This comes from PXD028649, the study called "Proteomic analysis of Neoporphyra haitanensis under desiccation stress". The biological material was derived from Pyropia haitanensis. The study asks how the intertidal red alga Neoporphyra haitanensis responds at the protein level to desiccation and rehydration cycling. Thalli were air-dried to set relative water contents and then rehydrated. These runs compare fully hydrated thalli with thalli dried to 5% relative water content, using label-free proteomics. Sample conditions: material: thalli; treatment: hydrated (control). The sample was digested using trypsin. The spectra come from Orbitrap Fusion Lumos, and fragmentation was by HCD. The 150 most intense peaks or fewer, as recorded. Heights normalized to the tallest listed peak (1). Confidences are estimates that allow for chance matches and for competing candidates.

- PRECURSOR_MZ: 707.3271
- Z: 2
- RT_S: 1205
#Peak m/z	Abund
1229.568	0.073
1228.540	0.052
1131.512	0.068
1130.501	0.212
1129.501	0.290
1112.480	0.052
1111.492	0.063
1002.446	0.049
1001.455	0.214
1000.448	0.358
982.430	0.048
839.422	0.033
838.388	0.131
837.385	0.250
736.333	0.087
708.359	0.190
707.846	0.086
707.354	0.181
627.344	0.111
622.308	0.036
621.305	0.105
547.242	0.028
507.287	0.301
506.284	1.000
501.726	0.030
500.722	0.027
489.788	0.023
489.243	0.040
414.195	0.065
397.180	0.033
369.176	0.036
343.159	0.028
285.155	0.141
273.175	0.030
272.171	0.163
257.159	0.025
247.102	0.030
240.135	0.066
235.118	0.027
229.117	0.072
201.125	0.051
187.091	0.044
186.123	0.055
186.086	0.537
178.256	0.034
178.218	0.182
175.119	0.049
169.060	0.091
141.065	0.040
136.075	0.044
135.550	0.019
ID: ANVEYTDDPHPR [99%]
Modified residues: none | Calculated monoisotopic mass: 1412.6321 Da | Mass error: +5.4 ppm | Matched intensity: 77% | Cleavages seen: 9 of 11 | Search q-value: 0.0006 | Precursor neutral mass: 1412.640 Da | Specificity: one end was not made by the enzyme
Annotation: immonium Y at 136.075 | b(2)-17 at 169.060 | y(1) at 175.119 | b(2) at 186.086 | b(2) M+1 at 187.091 | VE internal at 229.117 | PH internal at 235.118 | a(3) at 257.159 | y(2) at 272.171 | y(2) M+1 at 273.175 | b(3) at 285.155 | NVE internal at 343.159 | b(4)-17 at 397.180 | b(4) at 414.195 | y(8)^2 at 500.722 | y(4) at 506.284 | y(4) M+1 at 507.287 | y(5) at 621.305 | y(5) M+1 at 622.308 | y(6) at 736.333 | y(7) at 837.385 | y(7) M+1 at 838.388 | y(8)-18 at 982.430 | y(8) at 1000.448 | y(8) M+1 at 1001.455 | y(9)-18 at 1111.492 | y(9)-17 at 1112.480 | y(9) at 1129.501 | y(9) M+1 at 1130.501 | y(9) M+2 at 1131.512 | y(10) at 1228.540